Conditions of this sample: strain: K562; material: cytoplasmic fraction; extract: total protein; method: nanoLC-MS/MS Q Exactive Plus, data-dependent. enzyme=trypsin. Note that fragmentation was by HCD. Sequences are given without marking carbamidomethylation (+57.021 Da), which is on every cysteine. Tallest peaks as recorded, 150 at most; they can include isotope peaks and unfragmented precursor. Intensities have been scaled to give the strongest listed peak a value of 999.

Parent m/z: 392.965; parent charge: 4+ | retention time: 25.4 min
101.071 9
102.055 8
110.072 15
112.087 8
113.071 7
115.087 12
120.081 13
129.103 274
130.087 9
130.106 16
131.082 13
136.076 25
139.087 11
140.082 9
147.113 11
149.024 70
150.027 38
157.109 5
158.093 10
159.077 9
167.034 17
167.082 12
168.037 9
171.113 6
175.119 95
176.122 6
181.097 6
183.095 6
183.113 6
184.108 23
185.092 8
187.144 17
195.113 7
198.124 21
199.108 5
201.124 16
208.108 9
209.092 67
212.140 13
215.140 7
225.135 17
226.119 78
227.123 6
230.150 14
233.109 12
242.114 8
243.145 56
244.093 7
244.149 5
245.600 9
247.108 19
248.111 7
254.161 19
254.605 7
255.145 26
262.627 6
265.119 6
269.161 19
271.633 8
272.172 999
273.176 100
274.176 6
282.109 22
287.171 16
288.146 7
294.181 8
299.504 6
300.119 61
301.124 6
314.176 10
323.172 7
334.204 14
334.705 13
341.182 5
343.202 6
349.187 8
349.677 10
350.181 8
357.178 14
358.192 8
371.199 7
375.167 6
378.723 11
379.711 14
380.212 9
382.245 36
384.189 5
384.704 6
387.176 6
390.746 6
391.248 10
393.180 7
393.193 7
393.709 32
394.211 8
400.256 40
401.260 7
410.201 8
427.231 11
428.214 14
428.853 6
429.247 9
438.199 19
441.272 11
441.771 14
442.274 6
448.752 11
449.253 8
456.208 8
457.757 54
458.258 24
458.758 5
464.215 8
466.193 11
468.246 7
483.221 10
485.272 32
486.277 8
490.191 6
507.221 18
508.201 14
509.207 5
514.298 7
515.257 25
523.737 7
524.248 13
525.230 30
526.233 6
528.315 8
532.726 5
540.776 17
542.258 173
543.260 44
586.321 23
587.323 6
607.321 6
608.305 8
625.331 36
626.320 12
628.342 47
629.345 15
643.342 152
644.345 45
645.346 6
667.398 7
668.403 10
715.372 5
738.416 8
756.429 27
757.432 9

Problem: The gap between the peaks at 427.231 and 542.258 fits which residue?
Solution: The residue mass of aspartate (D) is 115.027, which matches the gap of 115.027.

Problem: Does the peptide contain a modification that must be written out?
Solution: No, none to report.

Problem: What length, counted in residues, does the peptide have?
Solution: Residues: 14.

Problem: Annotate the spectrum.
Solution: 175.119 = y(1)+ +R | 272.172 = y(2)+ +P | 515.257 = y(4)+ +QD | 628.342 = y(5)+ +L | 378.723 = y(6)++ +K | 429.247 = y(7)++ +T | 457.757 = y(8)++ +G | 514.298 = y(9)++ +L | 343.202 = y(9)+++ | 243.145 = b(2)+ +NK | 427.231 = b(4)+ +PS | 542.258 = b(5)+ +D | 271.633 = b(5)++ | 157.109 = y(1)-H2O+ | 158.093 = y(1)-NH3+ | 254.161 = y(2)-H2O+ | 255.145 = y(2)-NH3+ | 448.752 = y(8)-H2O++ | 225.135 = b(2)-H2O+ | 226.119 = b(2)-NH3+ | 113.071 = b(2)-H2O++ | 323.172 = b(3)-NH3+ | 410.201 = b(4)-NH3+ | 524.248 = b(5)-H2O+ | 525.230 = b(5)-NH3+ | 262.627 = b(5)-H2O++ | 131.082 = int GT-CO | 159.077 = int GT | 167.082 = int PS-H2O | 171.113 = int LG | 185.092 = int PS | 212.140 = int TK-H2O | 230.150 = int TK | 244.093 = int QD | 269.161 = int GTK-H2O | 282.109 = int PSD-H2O | 287.171 = int GTK | 300.119 = int PSD | 357.178 = int LQD | 400.256 = int LGTK | 428.214 = int KPSD | 485.272 = int KLQD | 101.071 = imm(Q) | 112.087 = imm(R-NH3) | 176.122 = y(1)+ 13C | 227.123 = b(2)-NH3+ 13C | 244.149 = b(2)+ 13C | 273.176 = y(2)+ 13C | 274.176 = y(2)+ 13C2 | 301.124 = int PSD 13C | 401.260 = int LGTK 13C | 449.253 = y(8)-H2O++ 13C | 458.258 = y(8)++ 13C | 458.758 = y(8)++ 13C2 | 486.277 = int KLQD 13C | 526.233 = b(5)-NH3+ 13C | 543.260 = b(5)+ 13C | 629.345 = y(5)+ 13C

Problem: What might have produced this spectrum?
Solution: NKPSDLGTKLQDPR - firm, 99%

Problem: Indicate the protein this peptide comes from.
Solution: Stress-induced-phosphoprotein 1 (STIP1, P31948), residues 161 to 174.

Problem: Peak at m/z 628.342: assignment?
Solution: Peak at m/z 628.342, assigned y(5)+: the last 5 residues (LQDPR), charge 1+.

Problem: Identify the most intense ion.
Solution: The peak at m/z 272.172 is y(2)+: the last 2 residues (PR), charge 1+.